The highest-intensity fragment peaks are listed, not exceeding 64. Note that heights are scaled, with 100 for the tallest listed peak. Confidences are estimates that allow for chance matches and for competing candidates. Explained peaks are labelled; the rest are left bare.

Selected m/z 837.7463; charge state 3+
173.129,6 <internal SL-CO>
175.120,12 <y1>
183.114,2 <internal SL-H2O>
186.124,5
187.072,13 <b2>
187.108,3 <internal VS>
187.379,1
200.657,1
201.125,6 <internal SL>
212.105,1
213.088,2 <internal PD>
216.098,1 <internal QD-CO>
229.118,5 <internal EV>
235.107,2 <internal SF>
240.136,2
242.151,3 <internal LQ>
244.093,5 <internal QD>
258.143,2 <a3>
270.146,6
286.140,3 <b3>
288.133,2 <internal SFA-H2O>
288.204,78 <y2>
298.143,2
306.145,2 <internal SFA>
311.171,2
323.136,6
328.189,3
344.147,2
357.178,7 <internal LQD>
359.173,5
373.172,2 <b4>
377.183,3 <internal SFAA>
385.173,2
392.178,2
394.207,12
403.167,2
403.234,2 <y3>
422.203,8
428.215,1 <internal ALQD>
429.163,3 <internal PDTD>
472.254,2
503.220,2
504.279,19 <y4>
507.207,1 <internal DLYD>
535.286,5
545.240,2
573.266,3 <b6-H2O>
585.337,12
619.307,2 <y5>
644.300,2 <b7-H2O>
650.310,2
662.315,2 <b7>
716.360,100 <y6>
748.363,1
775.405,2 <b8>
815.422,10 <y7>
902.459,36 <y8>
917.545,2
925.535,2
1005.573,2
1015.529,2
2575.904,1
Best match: GEVSFAALQDLYDSLSVPDTDIR, 0.99
Formula: C110H171N27O40
Calculated mass: 2510.2177 Da
Explained intensity: 78%
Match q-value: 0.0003
Species: Sordaria macrospora
Neutral mass: 2510.217 Da
Order taken from the database: G1-E2, F5-A7, Q9-L15

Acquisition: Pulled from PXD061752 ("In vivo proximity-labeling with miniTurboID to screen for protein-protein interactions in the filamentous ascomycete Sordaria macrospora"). Derived from Sordaria macrospora. The sample: material: mycelium, biotin affinity-enriched proteins; medium: Biomalt maize medium. Digestion of the proteins employed trypsin. Analysis was carried out on Q Exactive HF. Fragments with a clear isotope pattern were recalculated as singly charged ions.